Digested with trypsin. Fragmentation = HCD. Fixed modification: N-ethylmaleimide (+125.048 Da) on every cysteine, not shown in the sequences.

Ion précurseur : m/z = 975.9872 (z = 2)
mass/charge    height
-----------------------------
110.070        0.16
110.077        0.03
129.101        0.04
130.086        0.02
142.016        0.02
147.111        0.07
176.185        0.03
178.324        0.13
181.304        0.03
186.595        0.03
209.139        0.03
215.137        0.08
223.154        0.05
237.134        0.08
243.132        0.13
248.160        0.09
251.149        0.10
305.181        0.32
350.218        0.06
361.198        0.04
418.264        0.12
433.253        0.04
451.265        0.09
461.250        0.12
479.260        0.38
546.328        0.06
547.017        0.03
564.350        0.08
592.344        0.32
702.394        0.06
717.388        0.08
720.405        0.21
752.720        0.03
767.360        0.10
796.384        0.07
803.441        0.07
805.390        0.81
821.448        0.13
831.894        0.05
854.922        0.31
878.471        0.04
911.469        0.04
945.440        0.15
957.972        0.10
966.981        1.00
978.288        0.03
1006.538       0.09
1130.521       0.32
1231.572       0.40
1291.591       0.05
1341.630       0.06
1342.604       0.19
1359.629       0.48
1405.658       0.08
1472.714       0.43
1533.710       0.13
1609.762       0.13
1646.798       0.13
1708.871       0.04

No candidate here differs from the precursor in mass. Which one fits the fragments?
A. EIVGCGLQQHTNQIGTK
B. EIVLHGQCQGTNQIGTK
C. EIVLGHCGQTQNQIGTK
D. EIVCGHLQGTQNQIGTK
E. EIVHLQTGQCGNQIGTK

E. Match counts for b and y ions: 16 for A, 18 for B, 16 for C, 16 for D and 27 for E.

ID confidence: confident, 99%
Annotated peaks: 147.111 y1, 248.160 y2, 305.181 y3, 418.264 y4, 546.328 y5, 717.388 y7, 945.440 y8, 1130.521 y10, 1231.572 y11, 1359.629 y12, 1472.714 y13, 1609.762 y14, 805.390 y14^2+, 854.922 y15^2+, 911.469 y16^2+, 243.132 b2, 479.260 b4, 592.344 b5, 720.405 b6, 821.448 b7, 878.471 b8, 1006.538 b9, 1291.591 b11, 1405.658 b12, 1533.710 b13, 767.360 b13^2+, 1646.798 b14, 129.101 y1-H2O, 130.086 y1-NH3, 1341.630 y12-H2O, 1342.604 y12-NH3, 796.384 y14-H2O^2+, 461.250 b4-H2O, 702.394 b6-H2O, 803.441 b7-H2O, 215.137 a2, 451.265 a4, 564.350 a5, 966.981 prec-H2O^2+, 209.139 int VH-CO, 223.154 int HL-CO, 237.134 int VH, 251.149 int HL, 350.218 int IVH, 110.070 Imm-H